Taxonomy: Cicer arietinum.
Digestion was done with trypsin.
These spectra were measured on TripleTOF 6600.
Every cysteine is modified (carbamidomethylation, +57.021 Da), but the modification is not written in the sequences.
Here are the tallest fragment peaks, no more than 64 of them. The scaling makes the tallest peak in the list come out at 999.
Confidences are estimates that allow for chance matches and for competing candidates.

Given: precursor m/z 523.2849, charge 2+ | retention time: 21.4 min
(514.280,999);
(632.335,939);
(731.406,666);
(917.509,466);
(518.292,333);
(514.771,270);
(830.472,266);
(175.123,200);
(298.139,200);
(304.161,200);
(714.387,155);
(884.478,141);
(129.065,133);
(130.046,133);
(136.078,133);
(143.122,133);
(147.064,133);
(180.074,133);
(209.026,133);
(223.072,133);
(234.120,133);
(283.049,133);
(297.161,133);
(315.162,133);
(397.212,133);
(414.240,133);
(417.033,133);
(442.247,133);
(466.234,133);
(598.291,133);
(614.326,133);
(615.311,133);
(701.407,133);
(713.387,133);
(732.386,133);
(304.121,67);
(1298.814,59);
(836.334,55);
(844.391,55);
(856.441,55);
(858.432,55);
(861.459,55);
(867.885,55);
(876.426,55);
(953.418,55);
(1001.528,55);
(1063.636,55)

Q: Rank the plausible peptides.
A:
1. QSVVNTLER, near certain

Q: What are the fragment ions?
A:
- b3-NH3, 298.139
- y2, 304.161
- b3, 315.162
- b4-NH3, 397.212
- b4, 414.240
- precursor-H2O²⁺, 514.280
- precursor-NH3²⁺, 514.771
- y4, 518.292
- y5-H2O, 614.326
- y5-NH3, 615.311
- y5, 632.335
- y6-H2O, 713.387
- y6-NH3, 714.387
- y6, 731.406
- y7, 830.472
- y8, 917.509

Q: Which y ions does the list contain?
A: y2, y4, y5, y6, y7 and y8.

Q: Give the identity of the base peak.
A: m/z 514.280 is labelled precursor-H2O²⁺, which refers to the whole peptide after loss of water.